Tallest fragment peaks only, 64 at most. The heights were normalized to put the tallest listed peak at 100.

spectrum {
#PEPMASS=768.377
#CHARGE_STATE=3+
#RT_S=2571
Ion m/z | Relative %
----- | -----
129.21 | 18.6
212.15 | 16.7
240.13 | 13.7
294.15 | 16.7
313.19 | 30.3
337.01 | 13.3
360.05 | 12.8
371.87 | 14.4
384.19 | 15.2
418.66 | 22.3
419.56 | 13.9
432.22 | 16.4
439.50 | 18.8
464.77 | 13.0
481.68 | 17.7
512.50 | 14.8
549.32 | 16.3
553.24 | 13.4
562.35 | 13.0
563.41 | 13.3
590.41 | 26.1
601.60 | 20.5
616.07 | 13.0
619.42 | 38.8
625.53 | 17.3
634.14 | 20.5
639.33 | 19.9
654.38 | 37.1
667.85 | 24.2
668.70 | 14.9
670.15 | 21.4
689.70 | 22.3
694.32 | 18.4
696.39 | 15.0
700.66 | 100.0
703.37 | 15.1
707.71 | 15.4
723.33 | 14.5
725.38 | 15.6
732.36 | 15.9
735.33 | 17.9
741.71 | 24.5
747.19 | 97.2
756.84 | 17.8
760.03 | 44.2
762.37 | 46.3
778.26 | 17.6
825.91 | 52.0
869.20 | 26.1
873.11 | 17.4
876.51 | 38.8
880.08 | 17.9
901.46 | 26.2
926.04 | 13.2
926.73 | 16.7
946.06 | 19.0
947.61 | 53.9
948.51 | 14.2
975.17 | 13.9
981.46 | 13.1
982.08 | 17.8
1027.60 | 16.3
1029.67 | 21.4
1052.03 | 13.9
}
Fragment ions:
- 619.42: y5
- 639.33: y12^2
- 654.38: b7
- 700.66: y21^3
- 725.38: y14^2
- 760.03: y15-H2O^2
- 762.37: p-H2O^3
- 876.51: y7
- 946.06: y19^2
- 947.61: y8
- 948.51: y8 M+1
Candidate: M(ox)GHAGAIISATGDSAAEKAEIMR
P(correct): 0.99
Alternatives: nothing close
Elemental formula: C94H159N29O34S2; Calculated monoisotopic mass: 2302.1046 Da; Share of listed intensity explained: 29%; Cleavages seen: 8 of 22; Source protein: Succinate--CoA ligase [ADP-forming] subunit alpha (mtkB, A0A1S1P988); Organism: Methylorubrum extorquens; Stretches of unproven order: M1-G2, H3-A4, G5-I7, I8-S9, A10-T11, G12-A15, E17-K18, A19-R23

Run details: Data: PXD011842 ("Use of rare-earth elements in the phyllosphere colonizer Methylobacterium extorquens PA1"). The sample under study is from Methylorubrum extorquens PA1. Peptides were generated by digestion with trypsin. How were the spectra acquired? On Orbitrap Fusion, using HCD. MS2 resolution: low (0.5 m/z tolerance).